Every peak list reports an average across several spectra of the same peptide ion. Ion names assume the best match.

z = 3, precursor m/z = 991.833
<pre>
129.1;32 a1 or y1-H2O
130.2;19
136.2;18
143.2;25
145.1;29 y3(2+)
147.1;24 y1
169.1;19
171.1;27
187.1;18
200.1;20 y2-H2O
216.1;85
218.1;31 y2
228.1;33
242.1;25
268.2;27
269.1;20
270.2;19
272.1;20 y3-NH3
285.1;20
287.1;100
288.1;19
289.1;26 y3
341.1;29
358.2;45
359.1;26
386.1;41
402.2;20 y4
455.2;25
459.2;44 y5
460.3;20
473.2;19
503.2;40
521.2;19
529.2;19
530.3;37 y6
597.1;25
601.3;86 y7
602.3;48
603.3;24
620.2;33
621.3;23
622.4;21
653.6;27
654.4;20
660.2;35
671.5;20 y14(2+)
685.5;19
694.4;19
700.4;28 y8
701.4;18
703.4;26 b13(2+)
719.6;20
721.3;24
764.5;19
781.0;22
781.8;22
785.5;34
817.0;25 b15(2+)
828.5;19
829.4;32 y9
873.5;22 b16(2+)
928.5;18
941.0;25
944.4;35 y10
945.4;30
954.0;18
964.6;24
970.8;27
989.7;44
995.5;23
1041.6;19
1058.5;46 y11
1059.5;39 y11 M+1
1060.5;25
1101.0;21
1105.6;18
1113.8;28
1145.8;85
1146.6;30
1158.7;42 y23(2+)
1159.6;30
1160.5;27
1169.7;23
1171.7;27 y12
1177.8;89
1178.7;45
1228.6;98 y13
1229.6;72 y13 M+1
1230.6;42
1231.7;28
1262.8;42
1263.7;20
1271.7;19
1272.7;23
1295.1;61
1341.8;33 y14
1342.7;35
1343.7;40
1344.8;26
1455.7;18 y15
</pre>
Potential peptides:
* RPAVSM(+15.99)PGMM(+15.99)DTVLNLGLNDQ(+0.98)VAAGLAAK 40%
* RPAVSM(+15.99)PGM(+15.99)MDTVLNLGLNDQ(+0.98)VAAGLAAK 35%
* RPAVSMPGM(+15.99)M(+15.99)DTVLNLGLNDQ(+0.98)VAAGLAAK 20%
These differ only in where the modification sits.

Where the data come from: In terms of species, the sample is from Zea mays. Fragmentation type: HCD. MS2 resolution: low (0.5 m/z tolerance).